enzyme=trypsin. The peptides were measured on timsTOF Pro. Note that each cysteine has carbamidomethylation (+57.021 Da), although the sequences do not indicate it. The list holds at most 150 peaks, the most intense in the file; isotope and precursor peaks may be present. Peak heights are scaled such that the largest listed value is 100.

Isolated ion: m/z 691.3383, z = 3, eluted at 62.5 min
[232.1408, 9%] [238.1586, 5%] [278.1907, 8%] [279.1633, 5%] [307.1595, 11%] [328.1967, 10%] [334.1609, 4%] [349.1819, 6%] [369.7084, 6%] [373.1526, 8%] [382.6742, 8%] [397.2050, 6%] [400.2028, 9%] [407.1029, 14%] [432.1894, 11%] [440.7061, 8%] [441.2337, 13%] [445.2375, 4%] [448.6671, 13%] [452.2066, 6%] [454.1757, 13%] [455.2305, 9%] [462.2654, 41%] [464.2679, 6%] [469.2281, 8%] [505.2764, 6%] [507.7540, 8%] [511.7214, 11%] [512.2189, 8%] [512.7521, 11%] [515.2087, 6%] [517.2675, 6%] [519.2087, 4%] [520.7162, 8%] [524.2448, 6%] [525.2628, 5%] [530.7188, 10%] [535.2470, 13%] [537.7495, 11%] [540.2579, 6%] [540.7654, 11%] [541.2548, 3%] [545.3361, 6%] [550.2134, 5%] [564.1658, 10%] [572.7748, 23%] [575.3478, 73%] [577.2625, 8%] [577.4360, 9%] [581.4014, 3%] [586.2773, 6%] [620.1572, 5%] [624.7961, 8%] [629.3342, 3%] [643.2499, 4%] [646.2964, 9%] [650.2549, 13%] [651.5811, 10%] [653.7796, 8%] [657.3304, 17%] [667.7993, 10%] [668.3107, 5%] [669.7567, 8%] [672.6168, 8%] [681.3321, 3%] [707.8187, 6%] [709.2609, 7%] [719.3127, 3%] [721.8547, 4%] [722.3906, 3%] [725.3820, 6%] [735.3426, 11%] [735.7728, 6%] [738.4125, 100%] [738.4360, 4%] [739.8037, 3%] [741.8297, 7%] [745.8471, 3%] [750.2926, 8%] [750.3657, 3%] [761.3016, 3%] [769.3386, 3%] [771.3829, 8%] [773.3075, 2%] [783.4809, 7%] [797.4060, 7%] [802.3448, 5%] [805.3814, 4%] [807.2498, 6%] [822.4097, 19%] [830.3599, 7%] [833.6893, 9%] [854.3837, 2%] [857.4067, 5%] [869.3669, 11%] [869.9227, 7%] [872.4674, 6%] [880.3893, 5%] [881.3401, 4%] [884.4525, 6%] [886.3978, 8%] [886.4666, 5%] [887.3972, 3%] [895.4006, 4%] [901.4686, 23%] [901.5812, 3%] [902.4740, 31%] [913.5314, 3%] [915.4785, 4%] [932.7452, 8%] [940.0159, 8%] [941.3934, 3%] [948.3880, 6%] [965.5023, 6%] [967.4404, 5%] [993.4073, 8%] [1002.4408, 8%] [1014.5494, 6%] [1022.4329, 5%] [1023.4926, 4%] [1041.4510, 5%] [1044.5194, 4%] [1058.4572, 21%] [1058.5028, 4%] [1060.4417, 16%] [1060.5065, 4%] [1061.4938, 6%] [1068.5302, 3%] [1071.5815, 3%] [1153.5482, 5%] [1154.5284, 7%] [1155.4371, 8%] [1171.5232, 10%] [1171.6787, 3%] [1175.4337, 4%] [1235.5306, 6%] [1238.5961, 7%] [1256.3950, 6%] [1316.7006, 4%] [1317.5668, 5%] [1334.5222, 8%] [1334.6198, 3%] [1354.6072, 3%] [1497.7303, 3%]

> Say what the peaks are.
y3 at 349.1819 | y4 at 462.2654 | y5 at 575.3478 | y6 at 738.4125 | y6++ at 369.7084 | y7 at 901.4686 | y8 at 1014.5494 | y9 at 1071.5815 | b5 at 657.3304 | b6 at 771.3829 | b7 at 886.3978 | b9 at 1058.4572 | b10 at 1171.5232 | b10++ at 586.2773 | b11++ at 667.7993 | y4-NH3 at 445.2375 | y7-NH3 at 884.4525 | y13-NH3 at 1497.7303 | b4-H2O at 540.2579 | b7-NH3 at 869.3669 | b9-H2O++ at 520.7162 | b10-NH3 at 1154.5284 | b10-H2O++ at 577.2625 | b11-NH3 at 1317.5668 | a5 at 629.3342 | b7 iso1 at 887.3972

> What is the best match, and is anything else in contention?
EKYHVNDDGLYYLISSR
Posterior probability: 99%

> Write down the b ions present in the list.
b5, b6, b7, b9, b10 and b11.

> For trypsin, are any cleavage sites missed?
Missed sites: 1, after K2.

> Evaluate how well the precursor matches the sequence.
Calc. m/z 691.3410, error -3.9 ppm.